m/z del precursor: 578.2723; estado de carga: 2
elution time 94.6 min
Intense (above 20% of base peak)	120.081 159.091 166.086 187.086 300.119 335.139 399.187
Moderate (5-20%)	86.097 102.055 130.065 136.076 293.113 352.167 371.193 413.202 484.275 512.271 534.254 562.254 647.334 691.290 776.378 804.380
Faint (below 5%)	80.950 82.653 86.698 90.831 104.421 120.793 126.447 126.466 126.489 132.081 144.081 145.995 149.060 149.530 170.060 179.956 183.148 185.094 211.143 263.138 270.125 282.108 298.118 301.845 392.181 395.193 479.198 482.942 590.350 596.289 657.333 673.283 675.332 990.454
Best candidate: LPSDVYEWF, probability 0.99
Chemical formula: C57H74N10O16
Calculated mass: 1154.5284 Da
Error: +1.4 ppm
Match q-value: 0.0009
Observed mass: 1154.530 Da
Residues whose order the peaks leave open: L1-P2, S3-D4
What each peak is:
ion	m/z
Imm-W	159.09
y1	166.09
Imm-F	120.08
internal PSD	300.12
internal PSDV	399.19
internal PSDVYE	691.29
b5	512.27
a5	484.28
b7	804.38
internal PSDVY	562.25
b4	413.20
Imm-Y	136.08
a6	647.33
y2	352.17
a7	776.38
internal YE	293.11
Imm-L/I	86.10
Imm-E	102.06
b6	675.33
b8	990.45
b2	211.14
internal VY	263.14
internal VYE	392.18
internal PSD-18	282.11
b4-18	395.19
b6-18	657.33
internal PS	185.09
a2	183.15

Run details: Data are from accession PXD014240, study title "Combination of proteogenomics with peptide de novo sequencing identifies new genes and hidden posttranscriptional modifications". The sample analysed here came from Sordaria macrospora. Conditions of this sample: strain: R19027 (wild type); genotype: wild type; genome: PRJNA391581; material: mycelium; time: 7 days; medium: BMM liquid medium; method: trypsin digestion, pH 8. Protein digestion was performed with trypsin.